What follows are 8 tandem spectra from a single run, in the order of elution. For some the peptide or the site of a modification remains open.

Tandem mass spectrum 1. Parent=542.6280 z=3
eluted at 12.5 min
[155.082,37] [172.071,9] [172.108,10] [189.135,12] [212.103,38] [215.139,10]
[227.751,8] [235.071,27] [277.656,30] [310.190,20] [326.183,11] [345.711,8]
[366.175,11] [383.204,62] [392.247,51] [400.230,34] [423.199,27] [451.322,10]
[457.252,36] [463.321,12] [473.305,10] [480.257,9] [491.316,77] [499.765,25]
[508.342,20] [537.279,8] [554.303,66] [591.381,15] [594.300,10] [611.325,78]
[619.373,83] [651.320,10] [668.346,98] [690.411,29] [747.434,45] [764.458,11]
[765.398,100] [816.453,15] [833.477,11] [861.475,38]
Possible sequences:
1. (+304.21)-SVQAGNPGGPGPGGR(+14.02) - 90%
Modifications: a TMTpro tag on the N-terminus and methylation on R15; Bonds covered: 12 of 14; Species: Homo sapiens; Stretches of unproven order: P12-G14
Fragment annotation:
[155.082,37] [internal PG] [172.071,9] [internal GN] [172.108,10] [y1-NH3] [189.135,12] [y1] [212.103,38] [internal NP] [215.139,10] [unknown]
[227.751,8] [unknown] [235.071,27] [unknown] [277.656,30] [y6²⁺] [310.190,20] [unknown] [326.183,11] [unknown] [345.711,8] [unknown]
[366.175,11] [internal PGGPG] [383.204,62] [y9²⁺] [392.247,51] [b1] [400.230,34] [y4] [423.199,27] [unknown] [451.322,10] [unknown]
[457.252,36] [y5] [463.321,12] [a2] [473.305,10] [b2-H2O] [480.257,9] [unknown] [491.316,77] [b2] [499.765,25] [unknown]
[508.342,20] [unknown] [537.279,8] [y6-NH3] [554.303,66] [y6] [591.381,15] [a3] [594.300,10] [y7-NH3] [611.325,78] [y7]
[619.373,83] [b3] [651.320,10] [y8-NH3] [668.346,98] [y8] [690.411,29] [b4] [747.434,45] [b5] [764.458,11] [unknown]
[765.398,100] [y9] [816.453,15] [unknown] [833.477,11] [a6] [861.475,38] [b6]

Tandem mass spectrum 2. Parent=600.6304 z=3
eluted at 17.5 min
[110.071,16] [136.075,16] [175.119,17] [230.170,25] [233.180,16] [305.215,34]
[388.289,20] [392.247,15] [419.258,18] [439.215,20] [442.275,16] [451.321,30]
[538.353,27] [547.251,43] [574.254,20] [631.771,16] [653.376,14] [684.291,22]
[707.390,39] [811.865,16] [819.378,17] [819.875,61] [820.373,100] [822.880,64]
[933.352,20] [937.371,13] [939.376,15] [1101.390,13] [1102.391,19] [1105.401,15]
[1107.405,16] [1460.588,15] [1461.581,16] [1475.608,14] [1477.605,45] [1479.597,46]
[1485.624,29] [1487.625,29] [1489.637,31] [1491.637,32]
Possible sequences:
1. (+304.21)-SLSDSESDDSK(+304.21) plus a sodium ion in place of a proton (+21.982 Da), site not determined - 90%
Species: Homo sapiens
Fragment annotation:
[110.071,16] [unknown] [136.075,16] [unknown] [175.119,17] [unknown] [230.170,25] [unknown] [233.180,16] [unknown] [305.215,34] [intact tag]
[388.289,20] [unknown] [392.247,15] [b1] [419.258,18] [unknown] [439.215,20] [y5²⁺] [442.275,16] [unknown] [451.321,30] [y1]
[538.353,27] [y2] [547.251,43] [y7²⁺] [574.254,20] [unknown] [631.771,16] [unknown] [653.376,14] [y3] [684.291,22] [unknown]
[707.390,39] [b4] [811.865,16] [unknown] [819.378,17] [unknown] [819.875,61] [unknown] [820.373,100] [unknown] [822.880,64] [unknown]
[933.352,20] [unknown] [937.371,13] [unknown] [939.376,15] [unknown] [1101.390,13] [unknown] [1102.391,19] [unknown] [1105.401,15] [unknown]
[1107.405,16] [unknown] [1460.588,15] [unknown] [1461.581,16] [unknown] [1475.608,14] [unknown] [1477.605,45] [unknown] [1479.597,46] [unknown]
[1485.624,29] [unknown] [1487.625,29] [unknown] [1489.637,31] [unknown] [1491.637,32] [unknown]

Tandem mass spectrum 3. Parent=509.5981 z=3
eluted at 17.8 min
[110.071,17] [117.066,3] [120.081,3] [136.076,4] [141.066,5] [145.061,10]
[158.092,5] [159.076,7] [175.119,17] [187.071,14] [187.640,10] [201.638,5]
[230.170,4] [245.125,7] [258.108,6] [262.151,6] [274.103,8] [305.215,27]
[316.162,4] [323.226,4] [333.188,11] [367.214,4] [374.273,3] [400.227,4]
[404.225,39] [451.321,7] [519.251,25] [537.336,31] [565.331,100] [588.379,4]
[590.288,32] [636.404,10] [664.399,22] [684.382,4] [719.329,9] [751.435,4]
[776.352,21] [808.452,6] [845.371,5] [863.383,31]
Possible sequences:
1. (+304.21)-PYVSGEADAASR - 99%
Modifications: a TMTpro tag on the N-terminus; Bonds covered: 10 of 11; Species: Homo sapiens; Stretches of unproven order: P1-Y2
Fragment annotation:
[110.071,17] [unknown] [117.066,3] [internal SG-CO] [120.081,3] [unknown] [136.076,4] [Imm-Y] [141.066,5] [internal AS-H2O] [145.061,10] [internal SG]
[158.092,5] [y1-NH3] [159.076,7] [internal AS] [175.119,17] [y1] [187.071,14] [internal GE] [187.640,10] [unknown] [201.638,5] [unknown]
[230.170,4] [unknown] [245.125,7] [y2-NH3] [258.108,6] [internal GEA] [262.151,6] [y2] [274.103,8] [internal SGE] [305.215,27] [intact tag]
[316.162,4] [y3-NH3] [323.226,4] [unknown] [333.188,11] [y3] [367.214,4] [unknown] [374.273,3] [a1] [400.227,4] [unknown]
[404.225,39] [y4] [451.321,7] [unknown] [519.251,25] [y5] [537.336,31] [a2] [565.331,100] [b2] [588.379,4] [unknown]
[590.288,32] [y6] [636.404,10] [a3] [664.399,22] [b3] [684.382,4] [unknown] [719.329,9] [y7] [751.435,4] [b4]
[776.352,21] [y8] [808.452,6] [b5] [845.371,5] [y9-H2O] [863.383,31] [y9]

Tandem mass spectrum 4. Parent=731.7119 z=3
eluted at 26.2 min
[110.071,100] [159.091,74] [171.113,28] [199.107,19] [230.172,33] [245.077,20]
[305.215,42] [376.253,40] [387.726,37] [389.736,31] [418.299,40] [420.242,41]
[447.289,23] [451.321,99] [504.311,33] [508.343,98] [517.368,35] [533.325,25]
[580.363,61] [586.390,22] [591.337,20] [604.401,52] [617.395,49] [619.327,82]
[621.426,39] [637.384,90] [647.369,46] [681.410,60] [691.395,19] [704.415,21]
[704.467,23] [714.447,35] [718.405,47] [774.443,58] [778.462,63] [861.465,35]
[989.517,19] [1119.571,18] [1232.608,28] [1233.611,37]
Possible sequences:
1. (+304.21)-AAGIDEQENWHEGK(+304.21) selected as M+1 - 90%
Modifications: a TMTpro tag on the N-terminus and a TMTpro tag on K14; Bonds covered: 11 of 13; Species: Homo sapiens; Stretches of unproven order: D5-E6, E8-N9
Fragment annotation:
[110.071,100] [Imm-H] [159.091,74] [Imm-W] [171.113,28] [internal GI] [199.107,19] [unknown] [230.172,33] [unknown] [245.077,20] [internal DE]
[305.215,42] [intact tag] [376.253,40] [b1] [387.726,37] [y4²⁺] [389.736,31] [unknown] [418.299,40] [unknown] [420.242,41] [unknown]
[447.289,23] [b2] [451.321,99] [y1] [504.311,33] [b3] [508.343,98] [y2] [517.368,35] [unknown] [533.325,25] [unknown]
[580.363,61] [unknown] [586.390,22] [unknown] [591.337,20] [unknown] [604.401,52] [unknown] [617.395,49] [b4] [619.327,82] [unknown]
[621.426,39] [unknown] [637.384,90] [y3] [647.369,46] [unknown] [681.410,60] [unknown] [691.395,19] [unknown] [704.415,21] [unknown]
[704.467,23] [unknown] [714.447,35] [unknown] [718.405,47] [unknown] [774.443,58] [y4] [778.462,63] [unknown] [861.465,35] [b6]
[989.517,19] [b7] [1119.571,18] [unknown] [1232.608,28] [b9] [1233.611,37] [b9 M+1]

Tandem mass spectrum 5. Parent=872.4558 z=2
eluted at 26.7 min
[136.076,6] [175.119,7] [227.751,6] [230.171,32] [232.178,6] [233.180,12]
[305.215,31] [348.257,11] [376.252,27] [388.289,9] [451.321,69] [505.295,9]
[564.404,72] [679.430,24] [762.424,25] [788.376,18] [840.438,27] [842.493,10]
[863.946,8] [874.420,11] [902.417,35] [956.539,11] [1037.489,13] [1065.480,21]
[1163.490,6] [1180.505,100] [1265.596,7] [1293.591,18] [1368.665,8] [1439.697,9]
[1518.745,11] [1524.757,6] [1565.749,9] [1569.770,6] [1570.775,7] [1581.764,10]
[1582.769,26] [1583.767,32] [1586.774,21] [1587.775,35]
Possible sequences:
1. (+304.21)-AED(-18.01)GENYDIK(+304.21) - 50%
2. (+304.21)-AEDGE(-18.01)NYDIK(+304.21) - 40%
Species: Homo sapiens
Fragment annotation (best match):
[136.076,6] [Imm-Y] [175.119,7] [unknown] [227.751,6] [unknown] [230.171,32] [unknown] [232.178,6] [unknown] [233.180,12] [unknown]
[305.215,31] [intact tag] [348.257,11] [a1] [376.252,27] [b1] [388.289,9] [unknown] [451.321,69] [y1] [505.295,9] [b2]
[564.404,72] [y2] [679.430,24] [y3] [762.424,25] [unknown] [788.376,18] [b5] [840.438,27] [unknown] [842.493,10] [y4]
[863.946,8] [parent-NH3²⁺] [874.420,11] [a6] [902.417,35] [b6] [956.539,11] [y5] [1037.489,13] [a7] [1065.480,21] [b7]
[1163.490,6] [b8-NH3] [1180.505,100] [b8] [1265.596,7] [a9] [1293.591,18] [b9] [1368.665,8] [y9] [1439.697,9] [unknown]
[1518.745,11] [unknown] [1524.757,6] [unknown] [1565.749,9] [unknown] [1569.770,6] [unknown] [1570.775,7] [unknown] [1581.764,10] [unknown]
[1582.769,26] [unknown] [1583.767,32] [unknown] [1586.774,21] [unknown] [1587.775,35] [unknown]

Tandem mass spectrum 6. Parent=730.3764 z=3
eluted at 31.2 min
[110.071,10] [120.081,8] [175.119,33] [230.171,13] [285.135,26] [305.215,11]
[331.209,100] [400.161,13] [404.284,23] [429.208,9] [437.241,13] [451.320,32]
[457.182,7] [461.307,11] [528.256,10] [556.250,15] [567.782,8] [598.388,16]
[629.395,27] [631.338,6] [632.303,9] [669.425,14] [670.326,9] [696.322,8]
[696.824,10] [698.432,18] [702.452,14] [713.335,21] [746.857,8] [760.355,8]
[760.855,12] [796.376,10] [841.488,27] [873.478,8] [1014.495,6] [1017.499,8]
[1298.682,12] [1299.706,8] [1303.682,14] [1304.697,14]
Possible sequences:
1. (+304.21)-RPAEDMEEEQAFK(+304.21) selected as M+1 - 80%
2. (+304.21)-RPAEDMEEEQ(+0.98)AFK(+304.21) - 5%
3. anything else - 15%
Species: Homo sapiens
Fragment annotation (best match):
[110.071,10] [unknown] [120.081,8] [Imm-F] [175.119,33] [unknown] [230.171,13] [unknown] [285.135,26] [unknown] [305.215,11] [intact tag]
[331.209,100] [unknown] [400.161,13] [unknown] [404.284,23] [unknown] [429.208,9] [unknown] [437.241,13] [b5²⁺] [451.320,32] [y1]
[457.182,7] [unknown] [461.307,11] [unknown] [528.256,10] [unknown] [556.250,15] [unknown] [567.782,8] [unknown] [598.388,16] [y2]
[629.395,27] [unknown] [631.338,6] [unknown] [632.303,9] [unknown] [669.425,14] [y3] [670.326,9] [unknown] [696.322,8] [b9²⁺]
[696.824,10] [b9²⁺ M+1] [698.432,18] [unknown] [702.452,14] [unknown] [713.335,21] [unknown] [746.857,8] [unknown] [760.355,8] [b10²⁺]
[760.855,12] [b10²⁺ M+1] [796.376,10] [unknown] [841.488,27] [unknown] [873.478,8] [b5] [1014.495,6] [unknown] [1017.499,8] [unknown]
[1298.682,12] [unknown] [1299.706,8] [unknown] [1303.682,14] [unknown] [1304.697,14] [unknown]

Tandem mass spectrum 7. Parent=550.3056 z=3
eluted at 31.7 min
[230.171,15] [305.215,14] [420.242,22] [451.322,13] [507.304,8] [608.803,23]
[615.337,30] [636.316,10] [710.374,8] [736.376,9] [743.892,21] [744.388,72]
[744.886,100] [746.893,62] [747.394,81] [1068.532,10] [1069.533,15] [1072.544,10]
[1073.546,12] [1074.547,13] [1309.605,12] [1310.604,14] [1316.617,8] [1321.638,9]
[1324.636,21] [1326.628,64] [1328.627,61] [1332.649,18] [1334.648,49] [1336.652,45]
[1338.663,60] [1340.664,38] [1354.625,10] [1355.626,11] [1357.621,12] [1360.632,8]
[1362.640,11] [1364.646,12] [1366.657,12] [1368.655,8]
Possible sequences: not identified

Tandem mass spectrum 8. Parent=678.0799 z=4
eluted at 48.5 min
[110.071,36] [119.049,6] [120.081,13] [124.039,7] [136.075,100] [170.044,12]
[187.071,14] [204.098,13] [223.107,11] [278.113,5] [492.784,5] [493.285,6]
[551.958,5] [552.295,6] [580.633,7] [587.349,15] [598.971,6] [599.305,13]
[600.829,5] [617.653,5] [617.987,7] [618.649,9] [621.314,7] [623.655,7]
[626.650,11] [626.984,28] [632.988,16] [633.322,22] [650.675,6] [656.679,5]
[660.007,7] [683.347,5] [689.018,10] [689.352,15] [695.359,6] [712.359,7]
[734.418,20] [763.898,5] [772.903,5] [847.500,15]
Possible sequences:
1. (+304.21)-PGQFIHTNWTGHGGTVSSSSYNA - 90%
Modifications: a TMTpro tag on the N-terminus; Bonds covered: 6 of 22; Species: Homo sapiens; Stretches of unproven order: P1-Q3, T7-G14, T15-Y21, N22-A23
Fragment annotation:
[110.071,36] [Imm-H] [119.049,6] [unknown] [120.081,13] [Imm-F] [124.039,7] [unknown] [136.075,100] [Imm-Y] [170.044,12] [unknown]
[187.071,14] [y2-NH3] [204.098,13] [y2] [223.107,11] [unknown] [278.113,5] [internal YN] [492.784,5] [b6²⁺] [493.285,6] [b6²⁺ M+1]
[551.958,5] [unknown] [552.295,6] [unknown] [580.633,7] [unknown] [587.349,15] [b3] [598.971,6] [b14³⁺] [599.305,13] [unknown]
[600.829,5] [unknown] [617.653,5] [unknown] [617.987,7] [unknown] [618.649,9] [unknown] [621.314,7] [unknown] [623.655,7] [unknown]
[626.650,11] [unknown] [626.984,28] [unknown] [632.988,16] [unknown] [633.322,22] [unknown] [650.675,6] [unknown] [656.679,5] [unknown]
[660.007,7] [unknown] [683.347,5] [unknown] [689.018,10] [unknown] [689.352,15] [unknown] [695.359,6] [unknown] [712.359,7] [unknown]
[734.418,20] [b4] [763.898,5] [unknown] [772.903,5] [unknown] [847.500,15] [b5]

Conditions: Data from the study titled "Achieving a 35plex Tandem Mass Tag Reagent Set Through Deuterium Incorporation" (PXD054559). Sample source (organism): Homo sapiens. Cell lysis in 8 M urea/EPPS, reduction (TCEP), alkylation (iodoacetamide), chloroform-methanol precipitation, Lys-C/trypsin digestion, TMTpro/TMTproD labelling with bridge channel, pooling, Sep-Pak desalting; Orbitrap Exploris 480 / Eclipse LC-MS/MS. Experimental condition: material: cells. Cleavage enzyme: trypsin. Which fragmentation method? HCD.